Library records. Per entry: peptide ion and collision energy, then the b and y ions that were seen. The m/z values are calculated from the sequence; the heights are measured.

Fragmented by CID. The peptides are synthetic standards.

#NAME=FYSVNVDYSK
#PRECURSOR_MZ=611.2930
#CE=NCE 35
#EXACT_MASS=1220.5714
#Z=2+
234.145  2 (y2),
311.139  23 (b2),
397.208  6 (y3),
398.171  8 (b3),
497.239  1 (b4),
512.235  12 (y4),
537.759  2 (y9 2+),
710.351  2 (b6),
725.346  26 (y6),
824.415  13 (y7),
825.378  8 (b7),
911.447  100 (y8),
988.441  1 (b8),
1074.510  3 (y9),
1075.473  2 (b9)
END

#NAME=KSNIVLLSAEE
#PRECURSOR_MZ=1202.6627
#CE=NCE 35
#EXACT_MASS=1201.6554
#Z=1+
443.261  4 (b4),
542.330  14 (b5),
548.256  1 (y5),
655.414  27 (b6),
661.340  3 (y6),
760.409  3 (y7),
768.498  81 (b7),
855.530  38 (b8),
873.493  2 (y8),
926.567  69 (b9),
1055.609  100 (b10),
1074.568  1 (y10)
END

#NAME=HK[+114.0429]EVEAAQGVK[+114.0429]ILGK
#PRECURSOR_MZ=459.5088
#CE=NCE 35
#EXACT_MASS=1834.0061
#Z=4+
147.113  10 (y1),
190.606  3 (b2 2+),
203.443  2 (b4 3+),
204.134  60 (y2),
215.655  4 (y4 2+),
224.818  2 (y5 3+),
246.457  6 (b5 3+),
255.127  7 (b3 2+),
257.841  3 (y6 3+),
276.848  1 (y7 3+),
293.815  2 (b7 3+),
304.661  44 (b4 2+),
317.218  47 (y3),
319.534  3 (y8 3+),
336.502  1 (b8 3+),
336.724  58 (y5 2+),
343.213  5 (y9 3+),
355.509  21 (b9 3+),
366.893  10 (y10 3+),
369.182  44 (b5 2+),
380.204  5 (b2),
386.258  13 (y6 2+),
388.532  5 (b10 3+),
404.701  33 (b6 2+),
409.907  11 (y11 3+),
414.769  20 (y7 2+),
430.302  58 (y4),
440.220  37 (b7 2+),
442.930  28 (y12 3+),
469.244  24 (b11 3+),
478.798  19 (y8 2+),
485.944  6 (y13 3+),
504.249  31 (b8 2+),
506.939  18 (b12 3+),
509.247  12 (b3),
514.317  55 (y9 2+),
532.760  70 (b9 2+),
544.634  31 (b13 3+),
549.835  100 (y10 2+),
563.641  18 (b14 3+),
566.656  11 (y14 3+),
582.294  59 (b10 2+),
608.315  21 (b4),
614.356  96 (y11 2+),
663.891  6 (y12 2+),
672.440  65 (y5),
703.363  19 (b11 2+),
728.412  6 (y13 2+),
737.358  11 (b5),
759.905  22 (b12 2+),
771.509  11 (y6),
808.395  6 (b6),
828.530  20 (y7),
879.432  6 (b7),
956.589  1 (y8),
1007.490  1 (b8),
1163.580  2 (b10)
END